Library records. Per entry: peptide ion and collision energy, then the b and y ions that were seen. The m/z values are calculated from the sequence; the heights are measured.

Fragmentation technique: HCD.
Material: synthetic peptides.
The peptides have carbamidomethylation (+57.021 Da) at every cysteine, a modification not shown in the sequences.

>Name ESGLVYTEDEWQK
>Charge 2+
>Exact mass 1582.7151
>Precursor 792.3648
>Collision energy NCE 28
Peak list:
1) pic 147.113 / 50 = y1
2) pic 217.082 / 40 = b2
3) pic 274.103 / 280 = b3
4) pic 275.171 / 60 = y2
5) pic 387.187 / 310 = b4
6) pic 461.251 / 110 = y3
7) pic 486.256 / 160 = b5
8) pic 549.741 / 10 = y8^2
9) pic 590.293 / 90 = y4
10) pic 599.275 / 10 = y9^2
11) pic 649.319 / 30 = b6
12) pic 705.320 / 110 = y5
13) pic 834.363 / 140 = y6
14) pic 935.411 / 430 = y7
15) pic 1098.474 / 999 = y8
16) pic 1197.542 / 410 = y9
17) pic 1310.626 / 20 = y10
18) pic 1367.648 / 40 = y11
END

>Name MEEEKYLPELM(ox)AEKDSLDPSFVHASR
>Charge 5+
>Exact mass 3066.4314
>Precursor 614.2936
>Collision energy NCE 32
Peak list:
1) pic 175.119 / 80 = y1
2) pic 235.627 / 210 = y4^2
3) pic 261.090 / 140 = b2
4) pic 262.151 / 50 = y2
5) pic 285.161 / 70 = y5^2
6) pic 300.828 / 10 = y8^3
7) pic 333.188 / 210 = y3
8) pic 339.170 / 10 = y9^3
9) pic 358.696 / 100 = y6^2
10) pic 390.133 / 30 = b3
11) pic 402.212 / 80 = y7^2
12) pic 405.671 / 10 = b6^2
13) pic 450.738 / 999 = y8^2
14) pic 462.213 / 20 = b7^2
15) pic 470.247 / 519 = y4
16) pic 486.916 / 30 = y13^3
17) pic 508.251 / 120 = y9^2
18) pic 519.176 / 50 = b4
19) pic 553.609 / 50 = y15^3
20) pic 564.793 / 20 = y10^2
21) pic 569.315 / 280 = y5
22) pic 602.621 / 10 = y16^3
23) pic 608.309 / 50 = y11^2
24) pic 640.316 / 30 = y17^3
25) pic 647.271 / 40 = b5
26) pic 665.823 / 60 = y12^2
27) pic 683.330 / 30 = y18^3
28) pic 715.681 / 130 = y19^3
29) pic 716.384 / 250 = y6
30) pic 723.331 / 10 = b18^3
31) pic 729.870 / 70 = y13^2
32) pic 753.376 / 20 = y20^3
33) pic 794.392 / 40 = y14^2
34) pic 803.416 / 170 = y7
35) pic 810.334 / 120 = b6
36) pic 829.910 / 50 = y15^2
37) pic 850.428 / 30 = y22^3
38) pic 900.469 / 450 = y8
39) pic 903.428 / 20 = y16^2
40) pic 912.424 / 20 = b23^3
41) pic 923.418 / 80 = b7
42) pic 959.970 / 20 = y17^2
43) pic 1015.496 / 120 = y9
44) pic 1020.471 / 30 = b8
45) pic 1073.018 / 20 = y19^2
46) pic 1084.492 / 20 = b18^2
47) pic 1129.560 / 10 = y20^2
48) pic 1149.513 / 20 = b9
49) pic 1215.612 / 20 = y11
50) pic 1330.639 / 20 = y12
END

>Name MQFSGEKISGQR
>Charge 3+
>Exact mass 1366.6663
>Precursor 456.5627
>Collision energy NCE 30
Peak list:
1) pic 175.119 / 140 = y1
2) pic 260.106 / 250 = b2
3) pic 303.178 / 20 = y2
4) pic 344.709 / 70 = y6^2
5) pic 360.199 / 110 = y3
6) pic 409.230 / 30 = y7^2
7) pic 437.741 / 150 = y8^2
8) pic 447.231 / 629 = y4
9) pic 481.257 / 490 = y9^2
10) pic 554.791 / 999 = y10^2
11) pic 560.315 / 400 = y5
12) pic 618.820 / 200 = y11^2
13) pic 680.271 / 10 = b6
14) pic 688.410 / 160 = y6
15) pic 817.453 / 30 = y7
16) pic 874.474 / 100 = y8
17) pic 961.506 / 100 = y9
END

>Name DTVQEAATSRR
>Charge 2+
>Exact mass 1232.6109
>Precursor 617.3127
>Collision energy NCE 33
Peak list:
1) pic 175.119 / 220 = y1
2) pic 217.082 / 110 = b2
3) pic 316.150 / 40 = b3
4) pic 331.191 / 150 = y6^2
5) pic 459.741 / 80 = y8^2
6) pic 509.275 / 150 = y9^2
7) pic 519.300 / 40 = y4
8) pic 559.799 / 999 = y10^2
9) pic 590.337 / 50 = y5
10) pic 661.374 / 90 = y6
11) pic 790.417 / 80 = y7
12) pic 918.475 / 90 = y8
13) pic 1059.506 / 100 = b10
END

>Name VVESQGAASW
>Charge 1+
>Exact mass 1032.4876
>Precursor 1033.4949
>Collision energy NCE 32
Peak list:
1) pic 199.144 / 999 = b2
2) pic 205.097 / 200 = y1
3) pic 292.129 / 410 = y2
4) pic 328.187 / 420 = b3
5) pic 543.277 / 270 = b5
6) pic 600.299 / 509 = b6
7) pic 619.283 / 120 = y6
8) pic 671.336 / 370 = b7
9) pic 706.315 / 110 = y7
10) pic 742.373 / 160 = b8
11) pic 829.405 / 110 = b9
END

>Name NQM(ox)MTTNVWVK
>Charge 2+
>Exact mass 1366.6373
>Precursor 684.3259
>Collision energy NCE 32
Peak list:
1) pic 147.113 / 679 = y1
2) pic 243.109 / 999 = b2
3) pic 246.181 / 480 = y2
4) pic 390.144 / 480 = b3
5) pic 432.261 / 759 = y3
6) pic 521.185 / 60 = b4
7) pic 531.329 / 110 = y4
8) pic 563.275 / 80 = y9^2
9) pic 645.372 / 180 = y5
10) pic 746.420 / 509 = y6
11) pic 847.467 / 739 = y7
12) pic 936.391 / 110 = b8
13) pic 978.508 / 819 = y8
14) pic 1125.543 / 559 = y9
END

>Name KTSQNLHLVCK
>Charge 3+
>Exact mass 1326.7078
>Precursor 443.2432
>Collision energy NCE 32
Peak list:
1) pic 147.113 / 313 = y1
2) pic 223.124 / 24 = b4^2
3) pic 230.150 / 36 = b2
4) pic 280.145 / 12 = b5^2
5) pic 307.143 / 999 = y2
6) pic 328.681 / 241 = y5^2
7) pic 385.223 / 48 = y6^2
8) pic 405.217 / 301 = b7^2
9) pic 406.212 / 517 = y3
10) pic 442.245 / 84 = y7^2
11) pic 445.241 / 144 = b4
12) pic 461.759 / 132 = b8^2
13) pic 506.274 / 84 = y8^2
14) pic 511.293 / 48 = b9^2
15) pic 519.296 / 554 = y4
16) pic 549.790 / 481 = y9^2
17) pic 559.283 / 84 = b5
18) pic 591.308 / 96 = b10^2
19) pic 600.314 / 469 = y10^2
20) pic 656.355 / 554 = y5
21) pic 672.367 / 156 = b6
22) pic 769.439 / 132 = y6
23) pic 809.426 / 60 = b7
24) pic 883.482 / 253 = y7
25) pic 922.510 / 12 = b8
26) pic 1011.540 / 60 = y8
27) pic 1098.572 / 24 = y9
END

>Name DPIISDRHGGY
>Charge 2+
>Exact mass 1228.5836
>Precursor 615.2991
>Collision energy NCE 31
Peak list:
1) pic 182.081 / 80 = y1
2) pic 213.087 / 340 = b2
3) pic 326.171 / 509 = b3
4) pic 433.183 / 50 = y4
5) pic 439.255 / 90 = b4
6) pic 452.717 / 100 = y8^2
7) pic 496.251 / 40 = b9^2
8) pic 509.259 / 90 = y9^2
9) pic 524.762 / 30 = b10^2
10) pic 526.287 / 30 = b5
11) pic 557.786 / 500 = y10^2
12) pic 589.284 / 150 = y5
13) pic 704.311 / 100 = y6
14) pic 791.343 / 889 = y7
15) pic 797.415 / 50 = b7
16) pic 904.427 / 999 = y8
17) pic 934.474 / 30 = b8
18) pic 1017.511 / 270 = y9
END

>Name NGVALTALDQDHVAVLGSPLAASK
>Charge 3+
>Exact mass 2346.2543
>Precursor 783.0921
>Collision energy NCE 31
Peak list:
1) pic 147.113 / 130 = y1
2) pic 172.072 / 739 = b2
3) pic 234.145 / 210 = y2
4) pic 271.140 / 999 = b3
5) pic 305.182 / 210 = y3
6) pic 342.177 / 220 = b4
7) pic 376.219 / 190 = y4
8) pic 556.309 / 30 = b6
9) pic 586.356 / 280 = y6
10) pic 625.367 / 30 = y13^2
11) pic 730.409 / 260 = y8
12) pic 746.910 / 40 = y15^2
13) pic 804.423 / 90 = y16^2
14) pic 843.493 / 270 = y9
15) pic 855.457 / 20 = b9
16) pic 860.965 / 140 = y17^2
17) pic 896.484 / 170 = y18^2
18) pic 942.562 / 130 = y10
19) pic 947.007 / 340 = y19^2
20) pic 1003.549 / 170 = y20^2
21) pic 1013.599 / 330 = y11
22) pic 1039.068 / 360 = y21^2
23) pic 1088.602 / 30 = y22^2
24) pic 1112.667 / 110 = y12
25) pic 1249.726 / 60 = y13
26) pic 1364.753 / 40 = y14
27) pic 1405.707 / 20 = b14
28) pic 1492.812 / 40 = y15
29) pic 1607.839 / 30 = y16
END

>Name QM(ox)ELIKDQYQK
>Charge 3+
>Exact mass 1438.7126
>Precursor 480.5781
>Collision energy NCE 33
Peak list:
1) pic 147.113 / 500 = y1
2) pic 275.171 / 200 = y2
3) pic 276.101 / 62 = b2
4) pic 405.144 / 62 = b3
5) pic 405.211 / 699 = y6^2
6) pic 438.235 / 287 = y3
7) pic 461.753 / 450 = y7^2
8) pic 518.228 / 137 = b4
9) pic 518.295 / 287 = y8^2
10) pic 566.293 / 275 = y4
11) pic 582.817 / 425 = y9^2
12) pic 631.312 / 62 = b5
13) pic 656.334 / 62 = y10^2
14) pic 681.320 / 999 = y5
15) pic 809.415 / 687 = y6
16) pic 874.434 / 50 = b7
17) pic 922.499 / 212 = y7
18) pic 1035.583 / 25 = y8
END